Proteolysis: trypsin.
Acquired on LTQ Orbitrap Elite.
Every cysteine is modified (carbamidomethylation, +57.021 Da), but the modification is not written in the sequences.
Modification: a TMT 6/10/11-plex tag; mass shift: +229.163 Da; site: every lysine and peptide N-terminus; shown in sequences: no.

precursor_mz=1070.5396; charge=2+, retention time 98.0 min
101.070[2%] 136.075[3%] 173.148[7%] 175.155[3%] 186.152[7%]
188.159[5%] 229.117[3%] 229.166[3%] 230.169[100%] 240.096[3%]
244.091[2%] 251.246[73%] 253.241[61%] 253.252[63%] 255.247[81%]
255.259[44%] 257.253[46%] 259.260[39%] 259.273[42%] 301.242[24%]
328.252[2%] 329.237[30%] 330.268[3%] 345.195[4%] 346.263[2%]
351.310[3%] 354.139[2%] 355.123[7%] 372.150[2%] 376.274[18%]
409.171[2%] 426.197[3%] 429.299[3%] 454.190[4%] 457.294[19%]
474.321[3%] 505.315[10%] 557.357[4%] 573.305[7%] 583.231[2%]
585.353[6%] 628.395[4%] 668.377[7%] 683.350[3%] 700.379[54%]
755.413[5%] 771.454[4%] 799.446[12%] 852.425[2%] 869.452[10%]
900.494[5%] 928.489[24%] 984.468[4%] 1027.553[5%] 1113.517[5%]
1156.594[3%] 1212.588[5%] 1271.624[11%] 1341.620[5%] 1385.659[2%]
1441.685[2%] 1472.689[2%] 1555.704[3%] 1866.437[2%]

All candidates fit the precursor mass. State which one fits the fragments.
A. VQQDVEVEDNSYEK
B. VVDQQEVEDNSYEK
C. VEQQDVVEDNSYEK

Best fit: A
Matched b and y ions stand at 20 for A, 17 for B and 15 for C.

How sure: near certain, 99%
Matched peaks: {"imm Q": 101.070, "imm Y": 136.075, "whole tag": 230.169, "a1": 301.242, "b1": 329.237, "QQD internal": 372.150, "y1": 376.274, "a2": 429.299, "b2": 457.294, "y2": 505.315, "a3": 557.357, "b3": 585.353, "y3": 668.377, "b4-NH3": 683.350, "b4": 700.379, "y4": 755.413, "a5": 771.454, "b5": 799.446, "y5-NH3": 852.425, "y5": 869.452, "a6": 900.494, "b6": 928.489, "y6": 984.468, "b7": 1027.553, "y7": 1113.517, "b8": 1156.594, "y8": 1212.588, "b9": 1271.624, "y9": 1341.620, "b10": 1385.659, "b11": 1472.689}